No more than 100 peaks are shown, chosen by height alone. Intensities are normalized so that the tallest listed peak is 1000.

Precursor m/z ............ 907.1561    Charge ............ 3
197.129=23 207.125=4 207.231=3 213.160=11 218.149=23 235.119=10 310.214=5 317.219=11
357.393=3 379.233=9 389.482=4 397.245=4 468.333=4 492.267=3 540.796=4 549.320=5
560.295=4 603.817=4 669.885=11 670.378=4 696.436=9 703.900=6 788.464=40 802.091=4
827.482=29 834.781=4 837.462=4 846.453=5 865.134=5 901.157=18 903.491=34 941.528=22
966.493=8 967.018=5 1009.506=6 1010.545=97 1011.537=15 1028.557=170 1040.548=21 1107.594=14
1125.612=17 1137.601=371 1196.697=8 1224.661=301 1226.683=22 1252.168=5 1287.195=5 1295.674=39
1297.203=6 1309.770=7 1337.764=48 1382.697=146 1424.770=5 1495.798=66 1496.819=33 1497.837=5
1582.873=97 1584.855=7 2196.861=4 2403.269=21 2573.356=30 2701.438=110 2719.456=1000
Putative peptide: VIVRDIMNSPVISASPHDTVRDVAK
Chance of being right: 99%
PTMs: none
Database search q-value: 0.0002
Protein match: Putative signal-transduction protein (NVIE_022870, A0A060HTX1)
Neutral mass: 2718.446 Da
Residues whose order the peaks leave open: V1-I2, V3-R4, D5-I6, A14-S15, T19-D22
Interpreted peaks:
* 218.15 = y2
* 317.22 = y3
* 788.46 = y7
* 903.49 = y8
* 1040.55 = y9
* 1137.60 = y10
* 1295.67 = y12
* 1382.70 = y13
* 1495.80 = y14
* 846.45 = y16²⁺
* 213.16 = b2
* 468.33 = b4
* 696.44 = b6
* 827.48 = b7
* 941.53 = b8
* 1028.56 = b9
* 1125.61 = b10
* 1337.76 = b12
* 1582.87 = b15
* 2403.27 = b22
* 2573.36 = b24
* 1287.20 = b24²⁺
* 560.30 = y10-H2O²⁺
* 603.82 = y11-H2O²⁺
* 837.46 = y16-H2O²⁺
* 1010.55 = b9-H2O
* 1107.59 = b10-H2O
* 703.90 = b13-H2O²⁺
* 1309.77 = a12
* 901.16 = parent-H2O³⁺
* 2719.46 = parent
* 197.13 = internal PV
* 207.13 = internal PH-CO
* 235.12 = internal PH
* 310.21 = internal PVI
* 397.25 = internal SPVI

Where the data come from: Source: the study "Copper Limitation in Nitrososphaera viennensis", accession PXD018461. Taxon: Nitrososphaera viennensis EN76. Experimental condition: strain: EN76; material: cells; treatment: copper limitation (TETA chelator); time: 13 days; extract: TRIzol protein extract. The peptides come from proteins digested with trypsin. The instrument in this experiment was Q Exactive Plus. Note that fragments of known charge are reported as if singly charged.